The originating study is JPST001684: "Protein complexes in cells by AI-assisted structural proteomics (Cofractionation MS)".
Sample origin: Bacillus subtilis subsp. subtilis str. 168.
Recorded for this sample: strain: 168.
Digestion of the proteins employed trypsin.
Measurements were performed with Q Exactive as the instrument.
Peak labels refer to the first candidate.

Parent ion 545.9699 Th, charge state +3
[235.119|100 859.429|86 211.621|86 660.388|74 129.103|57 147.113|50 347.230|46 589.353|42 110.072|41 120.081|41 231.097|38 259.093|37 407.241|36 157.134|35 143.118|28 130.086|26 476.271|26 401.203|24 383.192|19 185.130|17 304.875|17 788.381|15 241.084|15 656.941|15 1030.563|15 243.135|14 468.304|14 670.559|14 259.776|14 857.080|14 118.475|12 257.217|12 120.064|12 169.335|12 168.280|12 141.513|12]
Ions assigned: 235.119 internal PH, 859.429 b8-H2O, 660.388 y6, 129.103 y1-H2O, 147.113 y1, 347.230 y3, 589.353 y5, 110.072 H immonium, 231.097 a2, 259.093 b2, 407.241 y8-NH3²⁺, 157.134 internal IA-CO, 130.086 y1-NH3, 476.271 y4, 401.203 internal AIES, 185.130 internal IA, 788.381 b7-H2O, 241.084 b2-H2O, 243.135 internal EI
Call: EEIPHSIAVAIESIK
Confidence: 0.90
Formula: C73H122N18O24; Monoisotopic mass: 1634.8879 Da; Precursor error: -0.0 ppm; Backbone bonds with an ion: 6 of 14; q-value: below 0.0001; Source protein: GTPase Era (era, P42182); Organism: Bacillus subtilis; Observed mass: 1634.888 Da; Stretches of unproven order: I3-V9, S13-I14